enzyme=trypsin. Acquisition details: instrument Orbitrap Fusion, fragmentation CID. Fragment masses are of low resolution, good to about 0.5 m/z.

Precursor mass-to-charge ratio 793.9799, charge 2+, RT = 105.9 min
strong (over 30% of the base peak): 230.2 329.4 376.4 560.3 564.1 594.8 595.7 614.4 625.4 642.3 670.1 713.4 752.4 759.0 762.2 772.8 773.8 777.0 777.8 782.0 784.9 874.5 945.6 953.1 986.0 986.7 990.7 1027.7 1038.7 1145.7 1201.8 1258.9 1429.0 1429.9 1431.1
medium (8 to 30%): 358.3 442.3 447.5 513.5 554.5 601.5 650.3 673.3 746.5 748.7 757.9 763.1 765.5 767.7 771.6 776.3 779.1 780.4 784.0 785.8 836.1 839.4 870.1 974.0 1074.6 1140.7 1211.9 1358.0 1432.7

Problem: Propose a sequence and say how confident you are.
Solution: [TMT6plex]-VIAEAAQDLAK[TMT6plex]
ID confidence: confident
Lower-ranked matches: none

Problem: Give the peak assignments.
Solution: p-H2O++ at 784.9 | b8 at 1027.7 | y3 at 560.3 | y1 at 376.4 | y9 at 1145.7 | y10 at 1258.9 | y7 at 945.6 | b4 at 642.3 | b5 at 713.4 | y6 at 874.5 | b1 at 329.4 | b2 at 442.3 | y1-H2O at 358.3 | b10 at 1211.9 | b3 at 513.5 | y2 at 447.5 | b9 at 1140.7 | y8 at 1074.6

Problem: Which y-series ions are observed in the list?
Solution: y1, y2, y3, y6, y7, y8, y9 and y10.

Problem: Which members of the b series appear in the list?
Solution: b1, b2, b3, b4, b5, b8, b9 and b10.

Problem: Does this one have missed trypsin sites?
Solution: No missed sites.